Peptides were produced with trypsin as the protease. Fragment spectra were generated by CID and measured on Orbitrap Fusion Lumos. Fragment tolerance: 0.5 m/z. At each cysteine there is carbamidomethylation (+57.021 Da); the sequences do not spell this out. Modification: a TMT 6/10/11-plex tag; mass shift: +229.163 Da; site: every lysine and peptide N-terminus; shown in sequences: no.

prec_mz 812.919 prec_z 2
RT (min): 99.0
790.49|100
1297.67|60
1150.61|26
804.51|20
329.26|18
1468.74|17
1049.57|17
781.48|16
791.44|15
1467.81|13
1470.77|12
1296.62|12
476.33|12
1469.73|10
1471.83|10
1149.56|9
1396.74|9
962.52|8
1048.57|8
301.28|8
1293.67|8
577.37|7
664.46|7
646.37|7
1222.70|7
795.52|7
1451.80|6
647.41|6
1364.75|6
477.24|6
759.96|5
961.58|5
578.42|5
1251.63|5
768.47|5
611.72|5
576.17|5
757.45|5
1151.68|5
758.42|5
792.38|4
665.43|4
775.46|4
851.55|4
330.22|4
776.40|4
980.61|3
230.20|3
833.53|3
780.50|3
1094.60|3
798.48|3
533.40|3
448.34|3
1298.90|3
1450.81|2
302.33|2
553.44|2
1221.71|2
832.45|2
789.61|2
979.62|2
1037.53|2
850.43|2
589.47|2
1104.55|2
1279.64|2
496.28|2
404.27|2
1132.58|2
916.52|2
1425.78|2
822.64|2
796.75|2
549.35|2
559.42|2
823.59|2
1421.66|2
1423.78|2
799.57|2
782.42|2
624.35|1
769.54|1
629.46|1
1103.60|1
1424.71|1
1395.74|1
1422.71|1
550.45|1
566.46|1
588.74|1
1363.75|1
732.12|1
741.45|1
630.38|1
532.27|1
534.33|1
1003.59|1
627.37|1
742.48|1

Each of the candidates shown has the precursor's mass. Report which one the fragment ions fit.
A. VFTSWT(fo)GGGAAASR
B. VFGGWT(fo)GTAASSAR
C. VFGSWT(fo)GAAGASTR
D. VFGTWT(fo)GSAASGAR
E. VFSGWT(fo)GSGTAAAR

Answer: A
In terms of matched b and y ions, the counts are 19 for A, 8 for B, 6 for C, 8 for D and 5 for E.

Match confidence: 90%
Peaks accounted for:
404.27,y4
532.27,y6
589.47,y7
775.46,y9
1048.57,y11
1149.56,y12
1296.62,y13
329.26,b1
476.33,b2
577.37,b3
664.46,b4
850.43,b5
979.62,b6
1150.61,b9
1221.71,b10
1363.75,b12
1450.81,b13
757.45,y9-H2O
832.45,b5-H2O
962.52,b6-NH3
301.28,a1
448.34,a2
665.43,b4+i
1151.68,b9+i